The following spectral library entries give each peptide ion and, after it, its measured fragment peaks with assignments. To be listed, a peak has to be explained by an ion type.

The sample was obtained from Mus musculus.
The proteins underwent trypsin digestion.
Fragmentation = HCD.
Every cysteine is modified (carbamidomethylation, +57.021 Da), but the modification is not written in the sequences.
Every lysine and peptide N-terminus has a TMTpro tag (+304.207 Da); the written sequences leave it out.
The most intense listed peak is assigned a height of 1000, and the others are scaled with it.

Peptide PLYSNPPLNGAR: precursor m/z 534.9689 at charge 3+
[136.076,1000] [imm. Y] [158.092,26] [y1-NH3] [175.119,64] [y1] [183.149,42] [int PL-CO] [184.072,23] [int SN-H2O] [202.082,65] [int SN]
[211.144,13] [int PL] [223.108,16] [int YS-CO] [233.092,63] [int YS-H2O] [251.103,14] [int YS] [303.178,32] [y3] [305.214,157] [tag ion]
[314.182,88] [y6^2] [325.187,13] [int PLN] [362.709,386] [y7^2] [374.272,14] [a1] [400.194,22] [y4-NH3] [402.268,11] [b1]
[417.221,86] [y4] [487.357,130] [a2] [515.352,855] [b2] [530.305,81] [y5] [550.298,10] [int PPLNGA] [610.327,20] [y6-NH3]
[627.357,594] [y6] [650.420,67] [a3] [678.415,291] [b3] [707.383,48] [y7-NH3] [724.410,562] [y7] [737.452,20] [a4]
[747.436,166] [b4-H2O] [765.447,128] [b4] [838.453,56] [y8] [851.495,23] [a5] [861.480,39] [b5-H2O] [879.490,194] [b5]
[908.458,15] [y9-NH3] [925.487,41] [y9]
Posterior probability: 99%

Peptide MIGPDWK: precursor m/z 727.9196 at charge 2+
[159.091,32] [imm. W] [305.214,205] [tag ion] [408.260,207] [a1] [436.255,1000] [b1] [451.320,401] [y1] [521.343,83] [a2]
[549.339,590] [b2] [606.360,282] [b3] [637.399,925] [y2] [718.915,109] [p-H2O^2] [752.427,52] [y3] [818.440,799] [b5]
[831.470,23] [y4-H2O] [849.478,422] [y4] [888.493,28] [y5-H2O] [906.500,798] [y5] [976.524,89] [a6] [1004.518,130] [b6]
[1019.583,563] [y6]
Posterior probability: 99%

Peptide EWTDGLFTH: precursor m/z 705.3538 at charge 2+
[110.071,408] [imm. H] [120.081,246] [imm. F] [156.077,1000] [y1] [159.092,12] [imm. W] [221.129,17] [int FT-CO] [239.114,163] [y2-H2O]
[249.124,30] [int FT] [257.125,384] [y2] [305.215,16] [tag ion] [386.182,30] [y3-H2O] [404.193,94] [y3] [406.262,11] [a1]
[419.228,11] [int GLFT] [434.257,114] [b1] [556.287,14] [y5-H2O] [574.298,97] [y5] [620.336,78] [b2] [689.326,24] [y6]
[696.349,63] [p-H2O^2] [703.376,11] [b3-H2O] [721.385,65] [b3] [790.374,17] [y7] [818.400,12] [b4-H2O] [836.411,261] [b4]
[893.432,345] [b5] [976.450,25] [y8] [978.522,126] [a6] [988.505,22] [b6-H2O] [1006.516,470] [b6] [1125.590,67] [a7]
[1153.585,243] [b7] [1226.640,23] [a8] [1236.626,90] [b8-H2O] [1254.636,119] [b8]
Posterior probability: 99%

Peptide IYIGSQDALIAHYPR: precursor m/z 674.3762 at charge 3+
[136.076,211] [imm. Y] [175.119,171] [y1] [209.103,78] [int AH] [216.098,110] [int SQ] [244.093,263] [int QD] [255.108,54] [int GSQ-H2O]
[255.145,89] [y2-NH3] [272.172,394] [y2] [273.119,63] [int GSQ] [277.154,51] [int YI] [286.651,122] [y4^2] [301.129,80] [int HY]
[305.215,162] [tag ion] [322.170,93] [y5^2] [322.186,59] [int IAH] [331.125,142] [int SQD] [372.166,98] [int AHY] [378.711,58] [y6^2]
[388.146,218] [int GSQD] [390.303,130] [a1] [418.298,710] [b1] [435.235,266] [y3] [553.366,72] [a2] [572.293,392] [y4]
[581.362,1000] [b2] [643.330,963] [y5] [666.449,62] [a3] [668.706,69] [p-NH3^3] [694.445,812] [b3] [751.467,584] [b4]
[756.415,777] [y6] [820.490,57] [b5-H2O] [838.498,305] [b5] [869.497,374] [y7] [940.536,331] [y8] [1055.562,344] [y9]
[1081.582,151] [b7] [1152.623,269] [b8] [1166.594,56] [y10-NH3] [1183.622,58] [y10] [1265.709,113] [b9] [1327.677,66] [y12]
[1603.818,51] [y14] [1604.820,58] [y14 isotope]
Posterior probability: 99%

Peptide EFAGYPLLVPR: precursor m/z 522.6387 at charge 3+
[120.081,59] [imm. F] [136.076,1000] [imm. Y] [175.119,42] [y1] [183.149,247] [int PL-CO] [211.144,146] [int PL] [255.145,91] [y2-NH3]
[272.172,111] [y2] [305.214,17] [tag ion] [324.228,75] [int PLL] [347.734,188] [y6^2] [354.214,14] [y3-NH3] [371.240,115] [y3]
[406.262,15] [a1] [423.297,20] [int PLLV] [434.258,115] [b1] [484.324,409] [y4] [553.331,19] [a2] [563.318,17] [b2-H2O]
[581.327,153] [b2] [597.408,244] [y5] [624.368,12] [a3] [652.364,133] [b3] [677.438,10] [y6-NH3] [681.390,22] [a4]
[694.461,740] [y6] [709.385,853] [b4] [844.453,160] [a5] [872.448,270] [b5] [914.546,31] [y8] [1082.587,10] [b7]
Posterior probability: 99%